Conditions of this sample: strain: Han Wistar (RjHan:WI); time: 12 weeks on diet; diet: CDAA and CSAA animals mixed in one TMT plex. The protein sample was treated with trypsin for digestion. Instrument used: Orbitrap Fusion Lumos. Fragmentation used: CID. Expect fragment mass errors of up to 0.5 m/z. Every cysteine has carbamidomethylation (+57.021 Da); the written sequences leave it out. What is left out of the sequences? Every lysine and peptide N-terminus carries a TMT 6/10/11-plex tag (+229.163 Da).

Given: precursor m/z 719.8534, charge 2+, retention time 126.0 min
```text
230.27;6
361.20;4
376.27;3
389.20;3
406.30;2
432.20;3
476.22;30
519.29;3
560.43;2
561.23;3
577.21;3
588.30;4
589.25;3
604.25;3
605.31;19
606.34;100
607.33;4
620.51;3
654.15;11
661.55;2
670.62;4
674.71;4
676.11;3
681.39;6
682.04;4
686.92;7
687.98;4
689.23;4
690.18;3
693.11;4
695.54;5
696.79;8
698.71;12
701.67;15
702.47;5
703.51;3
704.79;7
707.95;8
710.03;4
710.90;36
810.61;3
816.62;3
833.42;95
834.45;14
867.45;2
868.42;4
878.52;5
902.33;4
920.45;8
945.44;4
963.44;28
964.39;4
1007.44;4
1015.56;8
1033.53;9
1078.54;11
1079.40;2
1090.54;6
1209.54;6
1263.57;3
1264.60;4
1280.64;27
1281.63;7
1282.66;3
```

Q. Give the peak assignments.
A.
mz,ion
606.34,y6
833.42,b5
710.90,parent-H2O(2+)
476.22,b2
963.44,y9
605.31,b3
834.45,y8
1078.54,y10
1033.53,b7
920.45,b6
1015.56,b7-H2O
1090.54,b8
607.33,y6+i
361.20,b1
1264.60,b10
945.44,y9-H2O
964.39,y9+i
389.20,y4-NH3
519.29,y5
577.21,a3
1079.40,y10+i
406.30,y4

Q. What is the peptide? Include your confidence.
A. MDEIDSIGSSR
Confidence in the match: confident
Next best: none

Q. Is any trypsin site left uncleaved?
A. No, none.

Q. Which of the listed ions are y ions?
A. y4, y5, y6, y8, y9 and y10.

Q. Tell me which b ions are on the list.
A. b1, b2, b3, b5, b6, b7, b8 and b10.